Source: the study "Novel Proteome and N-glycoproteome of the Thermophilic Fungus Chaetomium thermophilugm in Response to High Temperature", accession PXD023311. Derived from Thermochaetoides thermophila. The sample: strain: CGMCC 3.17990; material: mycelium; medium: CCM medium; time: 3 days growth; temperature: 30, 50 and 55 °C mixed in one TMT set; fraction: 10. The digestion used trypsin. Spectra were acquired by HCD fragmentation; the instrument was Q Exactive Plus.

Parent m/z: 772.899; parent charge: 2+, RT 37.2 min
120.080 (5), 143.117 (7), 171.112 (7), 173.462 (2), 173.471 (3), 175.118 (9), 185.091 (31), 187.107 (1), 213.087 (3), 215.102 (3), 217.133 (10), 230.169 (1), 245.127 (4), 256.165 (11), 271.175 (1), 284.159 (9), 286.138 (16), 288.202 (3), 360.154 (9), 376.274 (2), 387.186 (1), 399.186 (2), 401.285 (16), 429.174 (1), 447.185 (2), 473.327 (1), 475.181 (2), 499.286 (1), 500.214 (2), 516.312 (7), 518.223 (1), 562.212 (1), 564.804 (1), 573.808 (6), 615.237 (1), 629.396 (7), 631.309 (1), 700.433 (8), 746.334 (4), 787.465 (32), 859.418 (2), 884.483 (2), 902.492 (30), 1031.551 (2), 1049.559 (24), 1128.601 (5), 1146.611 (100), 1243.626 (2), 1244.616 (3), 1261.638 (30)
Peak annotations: [(120.080, "imm(F)"), (143.117, "int(AV-CO)"), (171.112, "int(AV)"), (175.118, "y(1)"), (185.091, "b(2)"), (187.107, "int(VD-CO)"), (213.087, "int(DP)"), (215.102, "int(VD)"), (217.133, "int(PF-CO)"), (245.127, "int(PF)"), (256.165, "a(3)"), (271.175, "y(2)-NH3"), (284.159, "b(3)"), (286.138, "int(AVD)"), (288.202, "y(2)"), (360.154, "int(DPF)"), (387.186, "int(DSAL)"), (399.186, "b(4)"), (401.285, "y(3)"), (447.185, "int(PFDS)"), (475.181, "int(DPFD)"), (499.286, "y(4)-NH3"), (516.312, "y(4)"), (518.223, "int(PFDSA)"), (564.804, "y(10)-H2O^2"), (573.808, "y(10)^2"), (629.396, "y(5)"), (631.309, "int(PFDSAL)"), (700.433, "y(6)"), (787.465, "y(7)"), (884.483, "y(8)-H2O"), (902.492, "y(8)"), (1031.551, "y(9)-H2O"), (1049.559, "y(9)"), (1128.601, "y(10)-H2O"), (1146.611, "y(10)"), (1243.626, "y(11)-H2O"), (1244.616, "y(11)-NH3"), (1261.638, "y(11)")]
Ranking:
- [Acetyl]-AAVDPFDSALDLLR - secure
Monoisotopic mass: 1543.7882 Da
Matched intensity: 96%
Source protein: F-actin-capping protein subunit beta (CTHT_0053450, G0SDY5)
Protein positions: 2-15
Species: Chaetomium thermophilum
Order not shown by the fragments: A1-A2